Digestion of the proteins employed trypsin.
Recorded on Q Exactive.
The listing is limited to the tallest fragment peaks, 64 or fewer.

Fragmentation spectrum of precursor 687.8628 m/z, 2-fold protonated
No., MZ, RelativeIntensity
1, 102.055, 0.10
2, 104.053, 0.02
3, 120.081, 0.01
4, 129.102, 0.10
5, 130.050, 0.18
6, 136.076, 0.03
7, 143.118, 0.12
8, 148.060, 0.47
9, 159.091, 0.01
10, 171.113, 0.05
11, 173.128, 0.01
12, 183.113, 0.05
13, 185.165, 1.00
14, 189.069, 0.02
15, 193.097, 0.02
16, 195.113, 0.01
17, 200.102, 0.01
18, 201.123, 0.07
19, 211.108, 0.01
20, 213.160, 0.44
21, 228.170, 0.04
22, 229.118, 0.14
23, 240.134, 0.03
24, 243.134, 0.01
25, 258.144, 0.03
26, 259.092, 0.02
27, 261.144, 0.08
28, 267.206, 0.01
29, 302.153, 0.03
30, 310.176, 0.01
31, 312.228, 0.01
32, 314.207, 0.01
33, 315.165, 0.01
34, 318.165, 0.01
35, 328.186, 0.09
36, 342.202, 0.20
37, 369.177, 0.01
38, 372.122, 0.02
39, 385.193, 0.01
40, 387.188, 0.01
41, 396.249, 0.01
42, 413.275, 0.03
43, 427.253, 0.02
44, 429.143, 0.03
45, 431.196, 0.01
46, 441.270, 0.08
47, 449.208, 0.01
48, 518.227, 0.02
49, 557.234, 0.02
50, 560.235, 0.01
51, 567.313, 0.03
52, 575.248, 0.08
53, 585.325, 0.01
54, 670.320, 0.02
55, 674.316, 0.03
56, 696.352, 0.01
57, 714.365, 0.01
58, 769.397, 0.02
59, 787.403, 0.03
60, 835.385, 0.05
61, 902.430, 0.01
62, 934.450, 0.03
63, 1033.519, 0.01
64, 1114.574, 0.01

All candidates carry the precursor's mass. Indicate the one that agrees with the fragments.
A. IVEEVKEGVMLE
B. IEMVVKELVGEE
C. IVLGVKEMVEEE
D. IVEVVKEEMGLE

Best fit: D

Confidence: very strong, 99%
Interpreted peaks:
mz,ion
148.060,y1
261.144,y2
318.165,y3
449.208,y4
835.385,y7
934.450,y8
1033.519,y9
213.160,b2
342.202,b3
441.270,b4
1114.574,b10
130.050,y1-18
243.134,y2-18
431.196,y4-18
560.235,y5-18
185.165,a2
314.207,a3
413.275,a4
143.118,GL-28 internal
171.113,GL internal
189.069,MG internal
201.123,VE-28 internal
211.108,VE-18 internal
228.170,VK internal
229.118,VE internal
240.134,KE-18 internal
258.144,KE internal
259.092,EE internal
302.153,MGL internal
310.176,VEV-18 internal
328.186,VEV internal
369.177,KEE-18 internal
387.188,KEE internal
427.253,VEVV internal
518.227,KEEM internal
102.055,imm. E
104.053,imm. M